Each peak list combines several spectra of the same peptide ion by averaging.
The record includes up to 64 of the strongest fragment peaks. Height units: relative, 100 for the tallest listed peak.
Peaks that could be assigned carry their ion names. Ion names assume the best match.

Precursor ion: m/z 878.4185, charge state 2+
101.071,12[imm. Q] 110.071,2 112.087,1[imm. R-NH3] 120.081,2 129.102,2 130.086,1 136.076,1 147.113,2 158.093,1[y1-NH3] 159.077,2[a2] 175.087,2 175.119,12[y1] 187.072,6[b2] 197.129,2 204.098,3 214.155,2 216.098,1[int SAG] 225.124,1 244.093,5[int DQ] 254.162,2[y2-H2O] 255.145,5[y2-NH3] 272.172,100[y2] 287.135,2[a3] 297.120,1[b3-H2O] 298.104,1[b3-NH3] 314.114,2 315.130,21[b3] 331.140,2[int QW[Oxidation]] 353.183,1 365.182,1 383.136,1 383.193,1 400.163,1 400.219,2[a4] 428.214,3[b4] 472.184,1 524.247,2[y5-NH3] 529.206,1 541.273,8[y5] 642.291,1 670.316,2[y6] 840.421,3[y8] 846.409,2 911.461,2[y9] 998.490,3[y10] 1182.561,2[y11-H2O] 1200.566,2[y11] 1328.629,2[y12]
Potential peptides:
  ADQIQW[Oxidation]SAGIEPGDPR | 0.99
Modifications: oxidation on W6
Formula: C75H114N22O27
Calculated mass: 1754.8224 Da
Cleavages seen: 11 of 15
Protein match: Isocitrate lyase (aceA, P0A9G6)
Location: 131-146
Protein's organism: Escherichia coli
Order not shown by the fragments: A1-D2, G9-I10, P12-D14

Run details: Sample from Escherichia coli. Peptide fragmentation: HCD.